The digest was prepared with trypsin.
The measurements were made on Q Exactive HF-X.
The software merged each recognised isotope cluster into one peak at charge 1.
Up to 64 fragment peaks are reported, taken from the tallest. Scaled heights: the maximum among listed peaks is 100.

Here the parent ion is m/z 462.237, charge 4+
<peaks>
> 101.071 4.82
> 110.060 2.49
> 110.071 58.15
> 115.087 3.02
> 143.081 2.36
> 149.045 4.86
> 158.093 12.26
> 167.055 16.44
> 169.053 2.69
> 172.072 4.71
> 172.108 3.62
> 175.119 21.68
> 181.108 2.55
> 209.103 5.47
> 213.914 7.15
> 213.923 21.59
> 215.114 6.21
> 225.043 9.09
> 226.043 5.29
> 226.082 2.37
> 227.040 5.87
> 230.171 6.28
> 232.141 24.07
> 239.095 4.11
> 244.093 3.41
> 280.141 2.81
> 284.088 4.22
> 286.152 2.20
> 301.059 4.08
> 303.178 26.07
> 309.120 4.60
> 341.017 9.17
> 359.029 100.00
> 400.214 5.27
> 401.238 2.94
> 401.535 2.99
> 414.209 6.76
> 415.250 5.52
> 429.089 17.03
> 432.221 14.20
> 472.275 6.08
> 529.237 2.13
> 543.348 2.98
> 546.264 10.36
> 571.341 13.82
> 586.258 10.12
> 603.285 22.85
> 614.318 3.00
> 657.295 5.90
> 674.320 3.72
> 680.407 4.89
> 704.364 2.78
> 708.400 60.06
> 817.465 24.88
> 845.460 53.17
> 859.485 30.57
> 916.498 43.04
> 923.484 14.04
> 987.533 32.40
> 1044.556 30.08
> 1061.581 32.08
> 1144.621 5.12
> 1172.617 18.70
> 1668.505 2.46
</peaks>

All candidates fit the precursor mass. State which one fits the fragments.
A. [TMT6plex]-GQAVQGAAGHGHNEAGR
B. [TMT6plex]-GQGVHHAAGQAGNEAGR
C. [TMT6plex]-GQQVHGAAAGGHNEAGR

Answer: B ([TMT6plex]-GQGVHHAAGQAGNEAGR). Matched fragment ions of the b and y series: 6 for A, 16 for B and 6 for C.

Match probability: 99%
Marked peaks: 101.071 immonium Q, 110.071 immonium H, 115.087 internal AA-28, 143.081 internal AA, 158.093 y1-17, 172.072 internal GN, 175.119 y1, 181.108 internal HA-28, 209.103 internal HA, 215.114 y2-17, 226.082 internal NE-18, 230.171 cleaved tag, 232.141 y2, 244.093 internal NE, 280.141 internal HAA, 286.152 y3-17, 303.178 y3, 414.209 y4-18, 415.250 b2, 432.221 y4, 472.275 b3, 529.237 y5-17, 543.348 a4, 546.264 y5, 571.341 b4, 586.258 y6-17, 603.285 y6, 657.295 y7-17, 674.320 y7, 680.407 a5, 708.400 b5, 817.465 a6, 845.460 b6, 916.498 b7, 987.533 b8, 1044.556 b9, 1144.621 a10, 1172.617 b10